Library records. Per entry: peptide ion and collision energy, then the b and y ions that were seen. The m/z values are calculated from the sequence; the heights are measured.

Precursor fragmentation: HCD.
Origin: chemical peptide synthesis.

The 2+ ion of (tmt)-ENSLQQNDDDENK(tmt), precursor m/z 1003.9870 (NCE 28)
359.213	569	b1
376.276	539	y1
473.256	240	b2
490.319	480	y2
560.288	380	b3
619.361	999	y3
673.372	739	b4
734.388	819	y4
801.430	509	b5
849.415	619	y5
929.489	380	b6
964.442	350	y6
1078.485	280	y7
1158.559	599	b8
1206.544	340	y8
1273.586	539	b9
1334.602	290	y9
1388.613	509	b10

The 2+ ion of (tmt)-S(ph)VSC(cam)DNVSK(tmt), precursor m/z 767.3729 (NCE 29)
376.276	360	y1
397.169	460	b1
463.308	629	y2
496.237	40	b2
562.376	170	y3
676.419	999	y4
791.446	170	y5
858.327	450	b5
951.477	220	y6
972.370	80	b6
1038.509	549	y7
1071.438	100	b7
1137.577	320	y8

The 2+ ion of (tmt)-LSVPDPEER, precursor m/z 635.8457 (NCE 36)
175.119	110	y1
304.162	220	y2
343.254	100	b1
430.286	150	b2
529.355	210	b3
530.257	999	y4
741.434	619	b5
742.337	30	y6
841.405	10	y7
928.437	40	y8
967.530	30	b7
1096.572	20	b8

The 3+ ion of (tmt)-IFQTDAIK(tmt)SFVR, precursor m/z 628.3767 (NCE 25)
175.119	150	y1
343.254	80	b1
433.276	10	y5²⁺
489.819	10	y6²⁺
490.323	20	b2
508.288	10	y4
525.337	999	y7²⁺
582.851	20	y8²⁺
618.381	20	b3
633.374	10	y9²⁺
688.421	40	b8²⁺
697.404	20	y10²⁺
731.937	20	b9²⁺
770.938	100	y11²⁺
805.471	40	b10²⁺
834.456	220	b5
855.006	110	b11²⁺
905.493	10	b6

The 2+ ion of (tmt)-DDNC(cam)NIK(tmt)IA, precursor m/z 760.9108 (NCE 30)
345.197	190	b1
460.224	390	b2
560.397	190	y3
574.267	60	b3
659.845	999	b7²⁺
673.481	60	y4
716.387	709	b8²⁺
734.298	50	b4
787.524	60	y5
848.341	130	b5
947.555	40	y6
961.425	120	b6
1061.598	170	y7
1176.624	70	y8